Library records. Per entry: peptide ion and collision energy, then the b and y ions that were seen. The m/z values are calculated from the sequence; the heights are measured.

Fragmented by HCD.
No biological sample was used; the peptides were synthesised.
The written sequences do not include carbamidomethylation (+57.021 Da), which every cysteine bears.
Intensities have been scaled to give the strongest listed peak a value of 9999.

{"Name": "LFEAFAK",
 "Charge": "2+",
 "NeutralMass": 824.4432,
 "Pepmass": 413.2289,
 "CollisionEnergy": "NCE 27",
 "peaks": [[147.113,1017,"y1"],[218.150,1087,"y2"],[261.160,2527,"b2"],[356.687,469,"y6++"],[365.218,1300,"y3"],[436.255,2021,"y4"],[565.298,9999,"y5"],[712.366,8940,"y6"]]}

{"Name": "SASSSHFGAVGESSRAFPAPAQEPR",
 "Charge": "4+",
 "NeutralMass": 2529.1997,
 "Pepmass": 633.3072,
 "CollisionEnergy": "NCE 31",
 "peaks": [[159.076,272,"b2"],[175.119,380,"y1"],[246.108,148,"b3"],[265.140,81,"y4++"],[272.172,3571,"y2"],[333.140,111,"b4"],[349.185,9120,"y6++"],[384.704,60,"y7++"],[401.214,654,"y3"],[433.230,465,"y8++"],[466.217,170,"b10++"],[483.224,239,"b15+++"],[506.903,611,"b16+++"],[529.273,3200,"y4"],[557.231,510,"b6"],[559.249,219,"b12++"],[588.276,410,"b18+++"],[600.310,3525,"y5"],[620.333,102,"y11++"],[663.849,279,"y12++"],[697.363,9999,"y6"],[707.365,1622,"y13++"],[724.332,406,"b15++"],[733.363,381,"y21+++"],[759.850,3100,"b16++"],[761.321,600,"b8"],[762.373,1135,"y22+++"],[768.400,616,"y7"],[771.887,788,"y14++"],[791.384,265,"y23+++"],[800.397,4384,"y15++"],[815.063,821,"y24+++"],[832.358,2403,"b9"],[833.384,7416,"b17++"],[849.932,739,"y16++"],[865.453,798,"y8"],[881.911,604,"b18++"],[885.450,265,"y17++"],[913.961,1462,"y18++"],[917.429,4834,"b19++"],[931.427,731,"b10"],[987.495,966,"y19++"],[1001.474,112,"b21++"]]}

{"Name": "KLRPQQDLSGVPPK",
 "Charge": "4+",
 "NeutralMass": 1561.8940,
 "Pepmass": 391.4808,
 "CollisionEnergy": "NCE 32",
 "peaks": [[147.113,3211,"y1"],[171.113,1210,"y3++"],[242.186,335,"b2"],[244.166,5844,"y2"],[341.218,9999,"y3"],[376.232,533,"b6++"],[398.287,315,"b3"],[433.746,4272,"b7++"],[490.288,507,"b8++"],[497.308,366,"y5"],[533.804,593,"b9++"],[562.315,1043,"b10++"],[584.340,529,"y6"],[751.457,251,"b6"],[866.484,808,"b7"]]}